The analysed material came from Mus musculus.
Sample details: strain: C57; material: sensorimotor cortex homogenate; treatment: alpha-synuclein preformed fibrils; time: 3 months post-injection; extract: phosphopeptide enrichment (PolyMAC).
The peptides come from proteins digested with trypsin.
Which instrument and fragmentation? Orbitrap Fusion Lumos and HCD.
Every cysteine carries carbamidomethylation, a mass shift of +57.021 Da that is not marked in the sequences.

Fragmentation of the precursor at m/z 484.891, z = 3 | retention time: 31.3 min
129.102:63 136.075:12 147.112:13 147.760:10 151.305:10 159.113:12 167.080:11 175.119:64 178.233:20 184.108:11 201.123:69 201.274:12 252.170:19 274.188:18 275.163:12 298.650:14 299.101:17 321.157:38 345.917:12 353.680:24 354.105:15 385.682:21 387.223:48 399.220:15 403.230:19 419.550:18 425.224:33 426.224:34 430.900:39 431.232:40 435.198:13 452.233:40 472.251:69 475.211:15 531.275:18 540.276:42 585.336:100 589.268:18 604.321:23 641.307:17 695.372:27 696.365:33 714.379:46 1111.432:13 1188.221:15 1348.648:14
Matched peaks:
  175.119 y1 +R
  403.230 y3 +LD
  475.211 y7++
  589.268 y9++ +LD
  641.307 b5
  321.157 b5++
  385.682 b6++ +E
  472.251 y4-H3PO4
  585.336 y5-H3PO4
  714.379 y6-H3PO4
  426.224 y7-H3PO4++
  540.276 y9-H3PO4++
  604.321 y10-H3PO4++
  452.233 prec-H3PO4+++
Peptide call: M[Oxidation]KLDHELS[Phospho]LDR
Probability correct: 0.99
Modifications: oxidation on M1 and phosphorylation on S8; Share of listed intensity explained: 44%; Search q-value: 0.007; Protein: DmX-like protein 2 (Dmxl2, Q8BPN8); Protein positions: 444-454; Precursor neutral mass: 1451.651 Da; Residues whose order the peaks leave open: M1-K2, L3-D4, L7-S8, L9-D10